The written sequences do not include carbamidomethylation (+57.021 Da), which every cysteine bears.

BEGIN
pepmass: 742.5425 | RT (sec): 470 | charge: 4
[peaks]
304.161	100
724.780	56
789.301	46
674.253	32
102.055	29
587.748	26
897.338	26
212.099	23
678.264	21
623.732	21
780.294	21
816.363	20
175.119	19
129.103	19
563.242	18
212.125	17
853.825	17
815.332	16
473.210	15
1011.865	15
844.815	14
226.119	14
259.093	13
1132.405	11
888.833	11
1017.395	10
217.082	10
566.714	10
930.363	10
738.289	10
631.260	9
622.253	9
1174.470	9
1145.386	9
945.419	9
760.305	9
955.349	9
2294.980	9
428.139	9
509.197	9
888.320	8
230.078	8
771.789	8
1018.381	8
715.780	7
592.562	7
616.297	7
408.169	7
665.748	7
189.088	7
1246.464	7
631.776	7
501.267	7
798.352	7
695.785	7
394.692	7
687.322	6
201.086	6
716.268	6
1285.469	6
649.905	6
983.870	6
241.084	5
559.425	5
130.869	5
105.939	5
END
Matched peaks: 175.119 y1 +R, 304.161 y2 +E, 563.242 y5 +SGD, 678.264 y6 +D, 815.332 y7 +H, 408.169 y7²⁺, 930.363 y8 +D, 1017.395 y9 +S, 509.197 y9²⁺, 1132.405 y10 +D, 566.714 y10²⁺, 1246.464 y11 +N, 623.732 y11²⁺, 674.253 y12²⁺ +T, 724.780 y13²⁺ +T, 789.301 y14²⁺ +E, 853.825 y15²⁺ +E, 897.338 y16²⁺ +S, 1011.865 y19²⁺ +GGD, 501.267 b4, 616.297 b5 +D, 687.322 b6 +A, 816.363 b7 +E, 945.419 b8 +E, 473.210 b8²⁺, 1174.470 b11 +GGD, 587.748 b11²⁺, 631.260 b12²⁺ +S, 695.785 b13²⁺ +E, 760.305 b14²⁺ +E, 665.748 y12-NH3²⁺, 715.780 y13-H2O²⁺, 716.268 y13-NH3²⁺, 780.294 y14-H2O²⁺, 844.815 y15-H2O²⁺, 888.320 y16-H2O²⁺, 888.833 y16-NH3²⁺, 226.119 b2-H2O, 798.352 b7-H2O, 622.253 b12-H2O²⁺, 738.289 parent-NH3⁴⁺, 189.088 internal-SE-CO, 201.086 internal-AE, 217.082 internal-SE, 230.078 internal-ND, 241.084 internal-EE-H2O, 259.093 internal-EE, 102.055 E immonium
Candidate peptides:
1. DKKEDAEEGGDSEETTNDSDHDSGDER - near certain
Formula: C112H171N35O60; Monoisotopic mass: 2966.1405 Da; Intensity explained: 82%; Bond coverage: 19 of 26; Protein's organism: Saccharomyces cerevisiae; Order taken from the database: D1-E4, G9-D11, S23-D25

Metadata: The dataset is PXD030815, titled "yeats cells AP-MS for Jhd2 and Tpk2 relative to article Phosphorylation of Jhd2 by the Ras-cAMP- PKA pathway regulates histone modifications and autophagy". Material from Saccharomyces cerevisiae was analysed. Yeast grown in YPD to OD600 1.0; bead-beater lysis; anti-FLAG or IgG bead pull-down of tagged bait; on-bead reduction, alkylation, trypsin digestion; C18 desalting; nanoLC (PepMap C18, 70 min gradient) on Q Exactive HF, DDA; Proteome Discoverer search with phosphosites. Experimental condition: material: affinity-purified protein complexes from cell lysate; medium: YPD rich medium; time: grown to OD600 1.0; extract: anti-FLAG or IgG bead affinity purification, on-bead trypsin digest. Protein digestion was performed with trypsin. Fragmentation was carried out by HCD, with Q Exactive HF as the instrument.